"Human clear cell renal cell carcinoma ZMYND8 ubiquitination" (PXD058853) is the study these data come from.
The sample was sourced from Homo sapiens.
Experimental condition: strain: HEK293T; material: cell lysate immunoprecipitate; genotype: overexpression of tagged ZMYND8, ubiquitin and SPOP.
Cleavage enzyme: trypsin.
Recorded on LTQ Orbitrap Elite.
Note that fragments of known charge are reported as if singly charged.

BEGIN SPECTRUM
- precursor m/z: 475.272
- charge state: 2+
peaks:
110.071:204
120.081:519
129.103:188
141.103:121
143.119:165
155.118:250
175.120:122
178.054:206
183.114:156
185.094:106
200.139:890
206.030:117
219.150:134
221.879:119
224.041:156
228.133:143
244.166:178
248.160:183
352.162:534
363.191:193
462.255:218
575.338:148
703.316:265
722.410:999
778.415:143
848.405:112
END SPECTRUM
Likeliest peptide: NIFLVDTK
Match confidence: firm
PTMs: none
Calculated mass: 948.5280 Da
Bond coverage: 5 of 7
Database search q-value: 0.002
Source protein: Interferon-induced, double-stranded RNA-activated protein kinase (EIF2AK2, P19525)
Residues: 419-426
Taxon: Homo sapiens
Observed mass: 948.529 Da
Stretches of unproven order: N1-I2, T7-K8
Peak identities: 248.160: y2, 363.191: y3, 462.255: y4, 575.338: y5, 722.410: y6, 228.133: b2, 129.103: y1-H2O, 200.139: a2, 120.081: imm. F